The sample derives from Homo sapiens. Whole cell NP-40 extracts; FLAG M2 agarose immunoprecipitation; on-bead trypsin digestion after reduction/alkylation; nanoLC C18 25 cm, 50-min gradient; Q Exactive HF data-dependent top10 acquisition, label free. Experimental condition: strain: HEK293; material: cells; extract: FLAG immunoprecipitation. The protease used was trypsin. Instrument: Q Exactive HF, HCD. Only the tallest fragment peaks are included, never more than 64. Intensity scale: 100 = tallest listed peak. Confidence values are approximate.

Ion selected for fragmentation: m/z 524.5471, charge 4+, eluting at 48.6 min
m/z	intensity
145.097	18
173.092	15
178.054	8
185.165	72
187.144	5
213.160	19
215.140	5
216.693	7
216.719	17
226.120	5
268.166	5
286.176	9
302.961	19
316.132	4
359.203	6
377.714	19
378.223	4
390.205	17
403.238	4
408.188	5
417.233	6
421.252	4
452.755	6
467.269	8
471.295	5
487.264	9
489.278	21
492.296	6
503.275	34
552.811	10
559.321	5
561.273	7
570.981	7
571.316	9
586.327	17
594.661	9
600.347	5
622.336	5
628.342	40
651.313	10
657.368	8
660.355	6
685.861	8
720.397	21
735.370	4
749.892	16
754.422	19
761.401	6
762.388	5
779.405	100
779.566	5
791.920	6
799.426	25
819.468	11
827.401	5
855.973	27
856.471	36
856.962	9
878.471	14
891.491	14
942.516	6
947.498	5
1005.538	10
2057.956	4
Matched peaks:
- 173.09: y3-H2O 2+
- 185.17: a2
- 187.14: int IT-CO
- 213.16: b2
- 215.14: int IT
- 268.17: int ITA-H2O
- 286.18: int ITA
- 390.21: y6 2+
- 492.30: b9 2+
- 570.98: y14 3+
- 571.32: y14 3+ isotope
- 594.66: y15 3+
- 600.35: b11-H2O 2+
- 628.34: y16 3+
- 749.89: y12 2+
- 761.40: y6-H2O
- 779.41: y6
- 799.43: y13 2+
- 855.97: y14 2+
- 856.47: y14 2+ isotope
- 878.47: y7
- 891.49: y15 2+
Candidate peptides:
#1 VITALVERTPHVPYRESK 90%
Calculated mass: 2094.1586 Da; Protein's organism: Homo sapiens; Observed mass: 2094.159 Da; Residues the ladder does not order: V1-I2, E7-T9, P10-H11, P13-K18